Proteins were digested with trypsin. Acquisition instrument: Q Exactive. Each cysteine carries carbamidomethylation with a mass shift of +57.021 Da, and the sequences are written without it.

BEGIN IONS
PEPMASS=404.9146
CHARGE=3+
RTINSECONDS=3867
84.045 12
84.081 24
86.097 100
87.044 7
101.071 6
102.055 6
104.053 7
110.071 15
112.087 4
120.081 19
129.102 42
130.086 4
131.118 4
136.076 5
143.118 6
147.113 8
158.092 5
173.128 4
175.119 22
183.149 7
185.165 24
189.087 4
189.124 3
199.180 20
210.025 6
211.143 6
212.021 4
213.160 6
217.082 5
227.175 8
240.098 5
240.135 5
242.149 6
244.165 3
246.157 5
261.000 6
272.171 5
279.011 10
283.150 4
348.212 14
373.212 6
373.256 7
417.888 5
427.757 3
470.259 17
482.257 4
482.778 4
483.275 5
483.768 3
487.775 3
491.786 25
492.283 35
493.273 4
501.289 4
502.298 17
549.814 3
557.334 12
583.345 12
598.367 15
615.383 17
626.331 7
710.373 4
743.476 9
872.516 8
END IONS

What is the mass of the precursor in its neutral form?
Mass (neutral) 1211.722 Da, computed as (m/z − 1.00728) × 3.

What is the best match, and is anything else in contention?
VLQEKIEVVR [firm]

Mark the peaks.
175.119 -> y1+; 373.256 -> y3+; 502.298 -> y4+; 615.383 -> y5+; 743.476 -> y6+; 872.516 -> y7+; 557.334 -> y9++; 213.160 -> b2+; 470.259 -> b4+; 158.092 -> y1-NH3+; 427.757 -> y7-H2O++; 491.786 -> y8-H2O++; 492.283 -> y8-NH3++; 185.165 -> a2+; 242.149 -> int. LQ; 84.045 -> imm. E-H2O; 84.081 -> imm. K-NH3; 86.097 -> imm. L/I; 101.071 -> imm. Q; 102.055 -> imm. E; 112.087 -> imm. R-NH3

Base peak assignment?
The annotation at m/z 86.097 is imm. L/I, which stands for the immonium ion of leucine or isoleucine.

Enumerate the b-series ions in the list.
b2 and b4.